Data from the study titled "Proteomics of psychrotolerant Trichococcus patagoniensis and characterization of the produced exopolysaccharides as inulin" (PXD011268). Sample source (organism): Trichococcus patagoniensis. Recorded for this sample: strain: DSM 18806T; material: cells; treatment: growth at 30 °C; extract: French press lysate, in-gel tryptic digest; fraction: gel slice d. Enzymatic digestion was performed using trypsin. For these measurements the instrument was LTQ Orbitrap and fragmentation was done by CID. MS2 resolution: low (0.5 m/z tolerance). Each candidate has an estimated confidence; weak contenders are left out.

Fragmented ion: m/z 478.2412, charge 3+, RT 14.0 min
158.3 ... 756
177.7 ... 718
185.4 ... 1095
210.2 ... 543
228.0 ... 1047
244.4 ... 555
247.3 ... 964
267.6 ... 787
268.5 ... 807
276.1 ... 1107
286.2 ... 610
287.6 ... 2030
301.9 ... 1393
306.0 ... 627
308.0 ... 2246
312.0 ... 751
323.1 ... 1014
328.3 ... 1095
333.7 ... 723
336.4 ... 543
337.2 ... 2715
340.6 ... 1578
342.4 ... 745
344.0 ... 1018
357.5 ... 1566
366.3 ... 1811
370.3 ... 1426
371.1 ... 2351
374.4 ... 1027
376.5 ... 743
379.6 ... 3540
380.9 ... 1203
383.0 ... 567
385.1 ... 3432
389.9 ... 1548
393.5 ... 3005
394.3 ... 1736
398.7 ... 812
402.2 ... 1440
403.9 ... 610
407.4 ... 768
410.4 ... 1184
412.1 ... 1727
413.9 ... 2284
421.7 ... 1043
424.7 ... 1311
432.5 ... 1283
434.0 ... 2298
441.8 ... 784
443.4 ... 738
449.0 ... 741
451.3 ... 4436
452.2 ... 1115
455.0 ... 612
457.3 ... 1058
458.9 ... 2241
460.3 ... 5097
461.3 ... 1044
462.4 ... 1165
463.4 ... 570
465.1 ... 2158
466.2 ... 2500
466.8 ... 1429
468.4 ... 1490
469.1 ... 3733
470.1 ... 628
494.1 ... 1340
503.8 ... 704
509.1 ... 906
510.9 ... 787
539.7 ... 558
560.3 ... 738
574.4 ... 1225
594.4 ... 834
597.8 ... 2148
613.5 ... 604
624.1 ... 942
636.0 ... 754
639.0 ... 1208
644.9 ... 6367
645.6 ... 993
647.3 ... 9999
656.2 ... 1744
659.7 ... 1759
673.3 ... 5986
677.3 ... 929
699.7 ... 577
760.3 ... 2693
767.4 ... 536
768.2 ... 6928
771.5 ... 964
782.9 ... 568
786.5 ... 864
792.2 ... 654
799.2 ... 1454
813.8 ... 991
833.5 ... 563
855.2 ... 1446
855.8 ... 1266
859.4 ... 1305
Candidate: NGRVM(ox)VIC(cam)ENPK, probability 0.99
Molecular formula: C58H101N19O19S2
Bond coverage: 5 of 11
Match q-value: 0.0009
Organism: Trichococcus patagoniensis
Measured neutral mass: 1431.702 Da
Residues whose order the peaks leave open: G2-V4, C8-K12
Fragment ions: 287.6 b(5) 2+, 337.2 b(6) 2+, 380.9 y(6) 2+, 393.5 b(7) 2+, 503.8 y(8) 2+, 647.3 y(5), 659.7 y(11) 2+, 673.3 b(6), 760.3 y(6), 859.4 y(7)